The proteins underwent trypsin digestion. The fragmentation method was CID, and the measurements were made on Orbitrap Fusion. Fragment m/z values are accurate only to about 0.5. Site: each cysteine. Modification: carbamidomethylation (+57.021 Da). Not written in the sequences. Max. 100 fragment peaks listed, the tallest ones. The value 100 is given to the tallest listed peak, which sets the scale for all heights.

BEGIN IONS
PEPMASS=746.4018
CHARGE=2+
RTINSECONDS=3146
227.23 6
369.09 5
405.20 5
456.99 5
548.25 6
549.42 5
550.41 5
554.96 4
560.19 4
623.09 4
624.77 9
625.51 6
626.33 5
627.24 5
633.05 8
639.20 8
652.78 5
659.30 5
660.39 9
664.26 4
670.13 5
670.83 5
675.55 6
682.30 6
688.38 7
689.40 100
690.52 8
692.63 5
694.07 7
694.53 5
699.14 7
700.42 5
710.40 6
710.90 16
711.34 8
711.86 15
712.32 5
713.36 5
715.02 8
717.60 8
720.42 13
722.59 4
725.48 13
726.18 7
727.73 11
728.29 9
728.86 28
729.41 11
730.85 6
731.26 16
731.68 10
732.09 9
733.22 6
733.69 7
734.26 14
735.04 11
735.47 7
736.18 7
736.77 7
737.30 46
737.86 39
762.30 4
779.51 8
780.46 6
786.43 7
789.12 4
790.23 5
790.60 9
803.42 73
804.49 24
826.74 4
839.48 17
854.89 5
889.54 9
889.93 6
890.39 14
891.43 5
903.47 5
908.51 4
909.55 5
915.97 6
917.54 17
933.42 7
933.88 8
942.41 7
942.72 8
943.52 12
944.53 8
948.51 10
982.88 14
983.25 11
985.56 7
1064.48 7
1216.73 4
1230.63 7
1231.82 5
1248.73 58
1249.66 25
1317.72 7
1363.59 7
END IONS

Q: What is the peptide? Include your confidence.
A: SRPSFLDSLNISR, 99%

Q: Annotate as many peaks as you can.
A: 227.23 b2-NH3, 624.77 y11 2+, 660.39 a6, 688.38 b6, 689.40 y6, 690.52 y6 isotope, 737.30 precursor-H2O 2+, 803.42 b7, 804.49 y7, 890.39 b8, 891.43 b8 isotope, 917.54 y8, 985.56 b9-H2O, 1248.73 y11, 1249.66 y11 isotope, 1317.72 b12

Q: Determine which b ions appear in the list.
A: b6, b7, b8 and b12.

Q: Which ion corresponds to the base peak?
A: m/z 689.40 is identified as y6, representing the last 6 residues (SLNISR), charge 1+.

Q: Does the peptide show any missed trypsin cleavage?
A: None.